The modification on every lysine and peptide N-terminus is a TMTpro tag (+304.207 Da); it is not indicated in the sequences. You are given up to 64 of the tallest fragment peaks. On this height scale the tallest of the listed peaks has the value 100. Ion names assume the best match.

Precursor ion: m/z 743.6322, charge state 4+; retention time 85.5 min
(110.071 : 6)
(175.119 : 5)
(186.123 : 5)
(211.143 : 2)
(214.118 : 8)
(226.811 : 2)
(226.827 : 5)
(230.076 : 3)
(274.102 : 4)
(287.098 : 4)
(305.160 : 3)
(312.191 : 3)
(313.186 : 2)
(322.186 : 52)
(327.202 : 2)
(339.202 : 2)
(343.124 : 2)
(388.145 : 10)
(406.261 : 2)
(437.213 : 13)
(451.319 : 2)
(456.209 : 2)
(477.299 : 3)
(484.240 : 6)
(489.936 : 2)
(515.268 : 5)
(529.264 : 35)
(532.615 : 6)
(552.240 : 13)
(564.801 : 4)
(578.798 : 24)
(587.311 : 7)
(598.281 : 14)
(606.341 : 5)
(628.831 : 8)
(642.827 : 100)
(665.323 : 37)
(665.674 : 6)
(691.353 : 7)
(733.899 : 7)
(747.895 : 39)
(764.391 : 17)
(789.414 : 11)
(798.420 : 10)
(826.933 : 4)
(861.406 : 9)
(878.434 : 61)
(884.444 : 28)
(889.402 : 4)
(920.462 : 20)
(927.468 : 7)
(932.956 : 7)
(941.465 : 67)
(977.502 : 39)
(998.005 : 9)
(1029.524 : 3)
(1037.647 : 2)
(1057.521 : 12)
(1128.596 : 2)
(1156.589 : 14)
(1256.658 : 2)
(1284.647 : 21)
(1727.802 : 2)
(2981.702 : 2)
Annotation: 110.07 = immonium H; 175.12 = y1; 186.12 = internal-VN-CO; 211.14 = internal-PI; 214.12 = internal-VN; 230.08 = internal-DN; 274.10 = internal-TGD; 287.10 = internal-GDN; 305.16 = y2-NH3; 312.19 = internal-PIT; 313.19 = internal-VNV; 322.19 = y2; 327.20 = internal-NIV; 339.20 = internal-QPI; 388.15 = internal-TGDN; 406.26 = b1; 437.21 = y3; 477.30 = b2; 484.24 = internal-PITGD; 529.26 = b8²⁺; 552.24 = y4; 578.80 = b9²⁺; 598.28 = internal-PITGDN; 606.34 = b3; 642.83 = b10²⁺; 665.32 = y5; 691.35 = b11²⁺; 747.90 = b12²⁺; 764.39 = y6; 789.41 = b13-H2O²⁺; 798.42 = b13²⁺; 826.93 = b14²⁺; 861.41 = y7-NH3; 878.43 = y7; 884.44 = b15²⁺; 920.46 = b7; 932.96 = b16-NH3²⁺; 941.47 = b16²⁺; 977.50 = y8; 998.01 = b17²⁺; 1029.52 = a8; 1057.52 = b8; 1128.60 = a9; 1156.59 = b9; 1256.66 = a10; 1284.65 = b10
Sequence: TAEGGAEHVQPITGDNIVNVLDDFR (0.99)
Monoisotopic mass: 2970.5008 Da
Residues whose order the peaks leave open: G4-E7

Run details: Proteolysis was carried out with trypsin. Data acquired on Orbitrap Fusion Lumos.